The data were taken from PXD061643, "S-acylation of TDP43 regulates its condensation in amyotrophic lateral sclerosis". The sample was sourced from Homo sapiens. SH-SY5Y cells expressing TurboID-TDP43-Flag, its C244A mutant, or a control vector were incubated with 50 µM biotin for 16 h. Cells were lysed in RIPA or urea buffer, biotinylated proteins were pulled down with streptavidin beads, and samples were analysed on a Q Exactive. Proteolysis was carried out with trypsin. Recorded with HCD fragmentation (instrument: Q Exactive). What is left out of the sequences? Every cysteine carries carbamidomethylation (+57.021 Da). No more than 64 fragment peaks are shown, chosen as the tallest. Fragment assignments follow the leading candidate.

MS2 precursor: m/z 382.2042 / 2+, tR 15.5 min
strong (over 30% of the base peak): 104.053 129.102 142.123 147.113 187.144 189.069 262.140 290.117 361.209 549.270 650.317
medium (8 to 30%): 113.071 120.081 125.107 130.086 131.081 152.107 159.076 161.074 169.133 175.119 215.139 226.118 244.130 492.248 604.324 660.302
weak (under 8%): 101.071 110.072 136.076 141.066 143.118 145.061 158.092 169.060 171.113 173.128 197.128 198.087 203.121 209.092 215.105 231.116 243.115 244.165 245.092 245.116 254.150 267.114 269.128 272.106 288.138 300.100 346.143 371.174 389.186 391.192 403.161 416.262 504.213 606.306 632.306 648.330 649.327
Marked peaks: 147.113 (y1), 262.140 (y2), 361.209 (y3), 492.248 (y4), 549.270 (y5), 650.317 (y6), 215.139 (b2), 129.102 (y1-H2O), 130.086 (y1-NH3), 244.130 (y2-H2O), 245.116 (y2-NH3), 632.306 (y6-H2O), 197.128 (b2-H2O), 254.150 (b3-H2O), 187.144 (a2), 244.165 (a3), 131.081 (int TG-CO), 141.066 (int TG-H2O), 159.076 (int TG), 161.074 (int GM-CO), 189.069 (int GM), 203.121 (int MV-CO), 215.105 (int VD), 231.116 (int MV), 272.106 (int TGM-H2O), 288.138 (int GMV), 290.117 (int TGM), 346.143 (int MVD), 389.186 (int TGMV), 104.053 (imm M)
Match: LTGMVDK (confidence 99%)
Chemical formula: C32H58N8O11S | Theoretical neutral mass: 762.3946 Da | Explained intensity: 72% | Cleavages seen: 6 of 6